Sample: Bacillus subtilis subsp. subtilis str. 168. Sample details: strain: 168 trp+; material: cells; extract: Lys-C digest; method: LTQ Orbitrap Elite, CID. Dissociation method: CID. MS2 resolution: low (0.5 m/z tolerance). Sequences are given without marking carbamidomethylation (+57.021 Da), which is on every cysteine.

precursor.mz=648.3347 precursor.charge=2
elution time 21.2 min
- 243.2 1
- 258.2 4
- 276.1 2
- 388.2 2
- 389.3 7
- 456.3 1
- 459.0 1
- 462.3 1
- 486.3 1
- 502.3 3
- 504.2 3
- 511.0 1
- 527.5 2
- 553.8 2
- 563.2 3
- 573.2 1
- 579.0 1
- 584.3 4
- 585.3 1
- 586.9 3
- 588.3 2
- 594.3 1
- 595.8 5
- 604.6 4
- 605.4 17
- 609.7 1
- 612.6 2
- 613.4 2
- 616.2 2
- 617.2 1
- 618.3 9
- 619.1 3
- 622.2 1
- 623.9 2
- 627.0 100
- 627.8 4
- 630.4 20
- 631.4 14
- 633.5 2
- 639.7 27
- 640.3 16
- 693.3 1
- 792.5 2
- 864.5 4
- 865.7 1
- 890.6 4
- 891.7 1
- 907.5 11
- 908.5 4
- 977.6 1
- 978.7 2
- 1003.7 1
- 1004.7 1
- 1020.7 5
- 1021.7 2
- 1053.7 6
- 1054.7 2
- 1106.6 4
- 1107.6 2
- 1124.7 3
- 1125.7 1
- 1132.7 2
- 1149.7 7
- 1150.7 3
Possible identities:
1. [Carbamyl]-AKYTREDIEK [possible]
2. AK[Carbamyl]YTREDIEK [unlikely]
Localization is not certain.
Measured neutral mass: 1294.655 Da
Identified fragments (best match):
  639.7 prec-H2O^2
  907.5 b7
  1149.7 b9
  1053.7 y8
  1020.7 b8
  908.5 b7 M+1
  258.2 y2-H2O
  504.2 y4
  1150.7 b9 M+1
  388.2 b3-H2O
  1054.7 y8 M+1
  1021.7 b8 M+1